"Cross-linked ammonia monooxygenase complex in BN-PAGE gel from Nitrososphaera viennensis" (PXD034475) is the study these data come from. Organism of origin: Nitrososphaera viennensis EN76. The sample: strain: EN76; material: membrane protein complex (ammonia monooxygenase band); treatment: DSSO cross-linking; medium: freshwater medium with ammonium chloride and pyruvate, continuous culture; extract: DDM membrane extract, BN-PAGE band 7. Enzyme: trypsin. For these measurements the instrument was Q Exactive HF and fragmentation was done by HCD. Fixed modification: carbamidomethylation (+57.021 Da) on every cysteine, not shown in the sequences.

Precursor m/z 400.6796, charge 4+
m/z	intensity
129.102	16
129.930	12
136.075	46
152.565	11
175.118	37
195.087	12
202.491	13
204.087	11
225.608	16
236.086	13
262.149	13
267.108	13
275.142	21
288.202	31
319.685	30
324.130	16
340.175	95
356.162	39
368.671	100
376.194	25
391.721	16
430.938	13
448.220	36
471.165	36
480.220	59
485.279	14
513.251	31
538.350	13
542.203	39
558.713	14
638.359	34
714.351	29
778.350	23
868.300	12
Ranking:
1. HGEM[+15.9949]AVADM[+15.9949]IHNSR	very strong, 99%
Modified residues: oxidation on M4 and oxidation on M9
Molecular formula: C63H102N22O23S2
Share of listed intensity explained: 34%
Backbone bonds with an ion: 9 of 13
Protein match: Putative glyceraldehyde-3-phosphate dehydrogenase, phosphorylating (gap, A0A060HNE8)
Residues: 146-159
Organism: Nitrososphaera viennensis
Observed mass: 1598.689 Da
Labelled peaks: 175.12 is y1; 262.15 is y2; 376.19 is y3; 513.25 is y4; 480.22 is y8^2; 195.09 is b2; 324.13 is b3; 471.17 is b4; 236.09 is b4^2; 542.20 is b5; 448.22 is y8-CH4SO^2